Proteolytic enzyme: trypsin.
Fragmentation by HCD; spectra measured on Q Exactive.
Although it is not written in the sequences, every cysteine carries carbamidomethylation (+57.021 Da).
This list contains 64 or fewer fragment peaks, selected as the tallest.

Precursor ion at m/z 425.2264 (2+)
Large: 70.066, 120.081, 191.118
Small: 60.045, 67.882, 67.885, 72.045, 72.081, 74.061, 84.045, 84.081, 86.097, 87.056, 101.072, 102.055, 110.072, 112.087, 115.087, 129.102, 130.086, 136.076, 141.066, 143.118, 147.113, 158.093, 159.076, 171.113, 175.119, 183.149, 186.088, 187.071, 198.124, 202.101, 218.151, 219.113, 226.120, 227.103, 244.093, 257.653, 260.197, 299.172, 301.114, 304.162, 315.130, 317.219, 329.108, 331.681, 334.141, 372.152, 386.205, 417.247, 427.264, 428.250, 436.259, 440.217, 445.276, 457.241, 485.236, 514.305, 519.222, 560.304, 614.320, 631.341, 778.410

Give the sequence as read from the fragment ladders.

The precursor m/z of 425.2264 at charge 2+ translates to a neutral mass of 848.438 Da.

y series, C-terminal residue first, counted from water plus a proton (19.018):
y1 147.113: +128.095 = K
y2 260.197: +113.084 = L/I
y3 317.219: +57.022 = G
y4 445.276: +128.057 = Q
y5 560.304: +115.028 = D
y6 631.341: +71.037 = A
y7 778.410: +147.069 = F
Remainder from the last y ion to MH+: 71.04 = A

The matched peptide is AFADQGIK, calculated mass 848.439 Da. Caveat: nothing in these steps tells L from I.

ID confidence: very strong, 99%
Peak identities: 84.045 [Q-17 immonium] | 84.081 [K-17 immonium] | 86.097 [L/I immonium] | 101.072 [Q immonium] | 120.081 [F immonium] | 129.102 [y1-18] | 130.086 [y1-17] | 143.118 [internal GI-28] | 147.113 [y1] | 158.093 [internal QG-28] | 159.076 [internal AD-28] | 171.113 [internal GI] | 186.088 [internal QG] | 187.071 [internal AD] | 191.118 [a2] | 219.113 [b2] | 244.093 [internal DQ] | 260.197 [y2] | 299.172 [internal QGI] | 301.114 [internal DQG] | 315.130 [internal ADQ] | 317.219 [y3] | 334.141 [internal FAD] | 372.152 [internal ADQG] | 427.264 [y4-18] | 428.250 [y4-17] | 445.276 [y4] | 560.304 [y5] | 614.320 [y6-17] | 631.341 [y6] | 778.410 [y7]